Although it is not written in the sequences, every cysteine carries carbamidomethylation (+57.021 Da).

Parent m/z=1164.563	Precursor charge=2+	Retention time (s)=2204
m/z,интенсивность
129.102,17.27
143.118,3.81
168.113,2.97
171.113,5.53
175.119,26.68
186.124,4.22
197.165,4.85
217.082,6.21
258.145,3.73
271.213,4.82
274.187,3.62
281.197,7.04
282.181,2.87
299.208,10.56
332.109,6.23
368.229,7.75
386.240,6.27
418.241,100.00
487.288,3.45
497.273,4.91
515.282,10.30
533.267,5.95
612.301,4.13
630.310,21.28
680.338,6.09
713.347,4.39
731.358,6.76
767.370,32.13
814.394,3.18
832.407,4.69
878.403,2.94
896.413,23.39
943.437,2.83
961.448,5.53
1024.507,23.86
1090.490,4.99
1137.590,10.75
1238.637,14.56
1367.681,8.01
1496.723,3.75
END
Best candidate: KGLSEDTTEETLKESFDGSVR
Match confidence: 0.99
PTMs: none
Molecular formula: C97H158N26O40
Explained intensity: 95%
Bond coverage: 18 of 20
From protein: Nucleolin (NCL, P19338)
Species: Homo sapiens
Observed mass: 2327.111 Da
Order not shown by the fragments: K1-G2, G18-S19
Annotated peaks: y4 418.241 | y7 767.370 | y1 175.119 | y9 1024.507 | y8 896.413 | b6 630.310 | y11 1238.637 | y10 1137.590 | b3 299.208 | b5 515.282 | y12 1367.681 | b4-H2O 368.229 | b3-H2O 281.197 | b7 731.358 | b4 386.240 | internal SED 332.109 | internal SE 217.082 | y6 680.338 | y5 533.267 | internal GL 171.113 | b9 961.448 | b10 1090.490 | b5-H2O 497.273 | a3 271.213 | b8 832.407 | b7-H2O 713.347 | b2 186.124 | b6-H2O 612.301 | internal GL-CO 143.118 | y13 1496.723 | internal KE 258.145 | y2 274.187 | a5 487.288 | b8-H2O 814.394 | b2-H2O 168.113 | y8-H2O 878.403 | b3-NH3 282.181 | b9-H2O 943.437

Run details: Sample: Homo sapiens. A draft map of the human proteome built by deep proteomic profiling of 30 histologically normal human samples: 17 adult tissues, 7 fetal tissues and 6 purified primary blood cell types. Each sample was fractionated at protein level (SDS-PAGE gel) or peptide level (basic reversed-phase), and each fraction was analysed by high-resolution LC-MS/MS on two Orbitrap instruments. Recorded for this sample: clinical group: histologically normal; time: adult; material: B cells; extract: basic reversed-phase peptide fractionation; method: basic reversed-phase fractionation, LTQ Orbitrap Velos; fraction: 17. Fragmentation technique: HCD.